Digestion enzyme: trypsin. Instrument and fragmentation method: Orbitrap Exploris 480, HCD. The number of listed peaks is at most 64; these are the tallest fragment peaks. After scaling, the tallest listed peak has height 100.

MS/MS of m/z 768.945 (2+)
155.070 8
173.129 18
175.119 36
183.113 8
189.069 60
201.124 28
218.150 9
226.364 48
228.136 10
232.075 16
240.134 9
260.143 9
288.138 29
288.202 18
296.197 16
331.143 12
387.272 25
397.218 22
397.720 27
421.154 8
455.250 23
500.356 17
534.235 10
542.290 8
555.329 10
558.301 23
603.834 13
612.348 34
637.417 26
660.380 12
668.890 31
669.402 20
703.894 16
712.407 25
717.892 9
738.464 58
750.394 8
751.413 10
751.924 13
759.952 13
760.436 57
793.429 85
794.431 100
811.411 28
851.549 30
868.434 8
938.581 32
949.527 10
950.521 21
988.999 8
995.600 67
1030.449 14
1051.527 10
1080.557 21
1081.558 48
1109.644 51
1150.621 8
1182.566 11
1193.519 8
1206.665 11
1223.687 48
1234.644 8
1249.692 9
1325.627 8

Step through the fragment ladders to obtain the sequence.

With m/z 768.945 and charge 2+, the precursor has a neutral mass of 1535.875 Da.

Take water plus a proton (19.018) as the start and read the y series from the C-terminus:
y1 175.119: +156.101 = R
y2 288.202: +113.083 = L/I
y3 387.272: +99.070 = V
y4 500.356: +113.084 = L/I
y5 637.417: +137.061 = H
y6 738.464: +101.047 = T
y7 851.549: +113.085 = L/I
y8 938.581: +87.032 = S
y9 995.600: +57.019 = G
y10 1109.644: +114.044 = N
y11 1223.687: +114.043 = N
Last y ion to whole peptide (MH+): 313.20 = a stretch that the mass alone does not identify

Stepping through the b ions from the N-terminus, beginning from a proton (1.007):
b2 201.124: +200.117 = a gap that could be L/I + S, or T + V
b? 542.290: +341.166 = a stretch that the mass alone does not identify
b? 1150.621: +608.331 = a stretch that the mass alone does not identify
b? 1249.692: +99.071 = V
(MH+ - H2O) less the final b ion: 269.18 = a gap that could be L/I + R

From b 201.124, y 1223.687 and the neutral mass: 113.08 = L/I

What the steps support is (200.117 Da)LNNGSLTHLVLR; they leave the rest open. L stands for leucine or isoleucine, which have the same mass.

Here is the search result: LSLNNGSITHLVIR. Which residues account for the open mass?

The gap of 200.117 is LS, calculated 200.116.
Peptide mass: 1535.878 Da (calculated).

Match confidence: 99%
Annotation:
| m/z | ion |
|---|---|
| 173.129 | a2 |
| 175.119 | y1 |
| 183.113 | b2-H2O |
| 201.124 | b2 |
| 228.136 | LN internal |
| 288.202 | y2 |
| 296.197 | b3-H2O |
| 387.272 | y3 |
| 500.356 | y4 |
| 542.290 | b5 |
| 555.329 | y10 2+ |
| 603.834 | y11-NH3 2+ |
| 612.348 | y11 2+ |
| 637.417 | y5 |
| 660.380 | y12-NH3 2+ |
| 668.890 | y12 2+ |
| 703.894 | y13-NH3 2+ |
| 712.407 | y13 2+ |
| 738.464 | y6 |
| 760.436 | p-NH3 2+ |
| 851.549 | y7 |
| 938.581 | y8 |
| 995.600 | y9 |
| 1109.644 | y10 |
| 1150.621 | b11 |
| 1206.665 | y11-NH3 |
| 1223.687 | y11 |
| 1249.692 | b12 |